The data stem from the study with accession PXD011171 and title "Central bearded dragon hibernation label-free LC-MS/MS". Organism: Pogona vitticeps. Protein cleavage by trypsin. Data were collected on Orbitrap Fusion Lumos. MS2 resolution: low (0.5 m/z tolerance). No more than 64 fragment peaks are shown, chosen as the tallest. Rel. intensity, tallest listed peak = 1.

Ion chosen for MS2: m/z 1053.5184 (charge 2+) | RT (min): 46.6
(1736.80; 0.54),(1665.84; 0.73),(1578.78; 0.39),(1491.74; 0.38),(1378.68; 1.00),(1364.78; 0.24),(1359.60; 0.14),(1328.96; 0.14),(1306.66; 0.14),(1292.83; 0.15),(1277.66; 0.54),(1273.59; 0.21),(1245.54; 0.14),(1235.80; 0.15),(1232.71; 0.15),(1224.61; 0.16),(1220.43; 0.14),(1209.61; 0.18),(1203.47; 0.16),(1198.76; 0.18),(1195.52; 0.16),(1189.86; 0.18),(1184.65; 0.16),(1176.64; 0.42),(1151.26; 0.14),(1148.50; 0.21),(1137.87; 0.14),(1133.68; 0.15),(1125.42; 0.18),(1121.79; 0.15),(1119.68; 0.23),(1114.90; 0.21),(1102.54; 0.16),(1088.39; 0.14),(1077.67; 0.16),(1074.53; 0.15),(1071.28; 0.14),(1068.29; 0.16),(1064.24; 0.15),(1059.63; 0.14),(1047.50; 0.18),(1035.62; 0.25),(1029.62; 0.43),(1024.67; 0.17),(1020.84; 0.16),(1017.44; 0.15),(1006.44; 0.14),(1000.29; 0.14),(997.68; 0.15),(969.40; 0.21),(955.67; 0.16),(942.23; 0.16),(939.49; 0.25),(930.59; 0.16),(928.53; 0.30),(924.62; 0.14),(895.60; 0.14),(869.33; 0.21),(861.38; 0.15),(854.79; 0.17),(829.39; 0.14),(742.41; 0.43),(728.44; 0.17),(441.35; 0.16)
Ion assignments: 742.41 -> y6; 928.53 -> y8 +GE; 1029.62 -> y9 +T; 1176.64 -> y10 +F; 1277.66 -> y11 +T; 1378.68 -> y12 +T; 1491.74 -> y13 +I; 1578.78 -> y14 +S; 1665.84 -> y15 +S; 1736.80 -> y16 +A; 441.35 -> b5; 728.44 -> b8 +SSI; 829.39 -> b9 +T; 930.59 -> b10 +T; 1077.67 -> b11 +F; 1235.80 -> b13 +TG; 1364.78 -> b14 +E; 1059.63 -> b11-H2O
Candidate sequences:
#1 GPSKASSITTFTGEPNVC[+57.0215]PR (prob. 99%)
Elemental formula: C89H144N26O31S; Theoretical neutral mass: 2105.0212 Da; Precursor mass error: +0.5 ppm; Explained intensity: 46%; Cleavages seen: 11 of 19; Protein: Cysteine-rich protein 2 (LOC110089733, A0A6J0V8W7); Order not shown by the fragments: G1-K4, P15-R20